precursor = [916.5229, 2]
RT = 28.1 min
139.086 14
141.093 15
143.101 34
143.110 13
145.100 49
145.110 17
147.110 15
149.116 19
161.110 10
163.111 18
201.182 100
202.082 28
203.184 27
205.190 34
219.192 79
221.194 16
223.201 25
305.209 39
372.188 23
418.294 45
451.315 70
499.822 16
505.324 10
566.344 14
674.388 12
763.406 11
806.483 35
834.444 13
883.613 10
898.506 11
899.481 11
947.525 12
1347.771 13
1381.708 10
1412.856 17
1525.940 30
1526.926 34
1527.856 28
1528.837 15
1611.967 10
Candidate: SNLGIYADK[iTRAQ8plex]DK[iTRAQ8plex]
Conf.: 99%
Mods: an iTRAQ 8-plex tag on K9 and an iTRAQ 8-plex tag on K11
Chemical formula: C67[13C]14H134N20[15N]2O25
Monoisotopic mass: 1831.0301 Da
Precursor error: +0.6 ppm
Bond coverage: 5 of 10
Stretches of unproven order: S1-N2, L3-G4, Y6-K9
Peak identities: y1 = 451.315 | b2 = 202.082 | b4 = 372.188 | y2 = 566.344 | y6 = 1347.771 | y6^2 = 674.388

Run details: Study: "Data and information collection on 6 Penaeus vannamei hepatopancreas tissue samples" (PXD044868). The sample under study is from Penaeus vannamei. Conditions of this sample: material: hepatopancreas; treatment: white spot syndrome virus infection; time: 12 h post infection. Digested with trypsin. These spectra were measured on Q Exactive HF.